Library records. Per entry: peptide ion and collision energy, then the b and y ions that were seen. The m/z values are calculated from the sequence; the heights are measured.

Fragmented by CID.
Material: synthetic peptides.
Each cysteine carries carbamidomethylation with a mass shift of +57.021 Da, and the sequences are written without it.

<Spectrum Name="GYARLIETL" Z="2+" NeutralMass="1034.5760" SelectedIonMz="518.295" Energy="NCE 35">
<mz_array>221.092 233.150 292.129 362.192 402.224 448.230 452.748 475.276 489.785 561.314 588.360 674.398 744.461 803.441 815.499 904.489</mz_array>
<intensity_array>40 380 20 380 30 50 710 60 30 110 40 1000 40 720 90 320</intensity_array>
<ann>"b2" "y2" "b3" "y3" "b7^2" "b4" "b8^2" "y4" "y8^2" "b5" "y5" "b6" "y6" "b7" "y7" "b8"</ann>
</Spectrum>

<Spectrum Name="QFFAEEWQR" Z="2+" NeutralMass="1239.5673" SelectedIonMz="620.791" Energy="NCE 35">
<mz_array>175.119 276.134 303.178 374.175 409.693 423.203 483.227 489.257 494.240 556.762 618.299 623.282 747.342 818.379 965.448 1066.463 1112.516</mz_array>
<intensity_array>56 222 222 56 111 167 389 1000 111 333 111 167 833 667 667 167 167</intensity_array>
<ann>"y1" "b2" "y2" "y5^2" "y6^2" "b3" "y7^2" "y3" "b4" "y8^2" "y4" "b5" "y5" "y6" "y7" "b8" "y8"</ann>
</Spectrum>

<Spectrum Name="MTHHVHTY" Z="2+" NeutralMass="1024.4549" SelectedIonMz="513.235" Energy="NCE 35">
<mz_array>182.081 233.095 283.129 370.154 372.174 397.191 420.188 422.698 447.714 507.213 519.256 606.282 656.315 743.341 793.374 844.388 894.422</mz_array>
<intensity_array>130 43 478 217 174 1000 261 826 174 43 43 261 478 522 174 130 43</intensity_array>
<ann>"y1" "b2" "y2" "b3" "b6^2" "y6^2" "y3" "b7^2" "y7^2" "b4" "y4" "b5" "y5" "b6" "y6" "b7" "y7"</ann>
</Spectrum>

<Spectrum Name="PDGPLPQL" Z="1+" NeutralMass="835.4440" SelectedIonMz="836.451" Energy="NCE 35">
<mz_array>260.160 270.108 357.213 367.161 470.297 480.245 567.350 577.298 624.372 705.357 739.398</mz_array>
<intensity_array>10 60 1000 20 40 980 140 80 430 630 70</intensity_array>
<ann>"y2" "b3" "y3" "b4" "y4" "b5" "y5" "b6" "y6" "b7" "y7"</ann>
</Spectrum>

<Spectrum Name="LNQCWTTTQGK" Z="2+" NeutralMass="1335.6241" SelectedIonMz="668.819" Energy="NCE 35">
<mz_array>204.134 228.134 267.648 332.193 356.193 411.211 433.241 491.227 516.224 534.288 555.256 612.277 635.336 702.303 803.350 821.415 904.398 981.446 1005.446 1109.504 1133.504 1190.526</mz_array>
<intensity_array>132 158 26 237 237 79 658 79 290 605 1000 684 921 158 237 842 132 974 79 579 211 105</intensity_array>
<ann>"y2" "b2" "y5^2" "y3" "b3" "y7^2" "y4" "y8^2" "b4" "y5" "y9^2" "y10^2" "y6" "b5" "b6" "y7" "b7" "y8" "b8" "y9" "b9" "b10"</ann>
</Spectrum>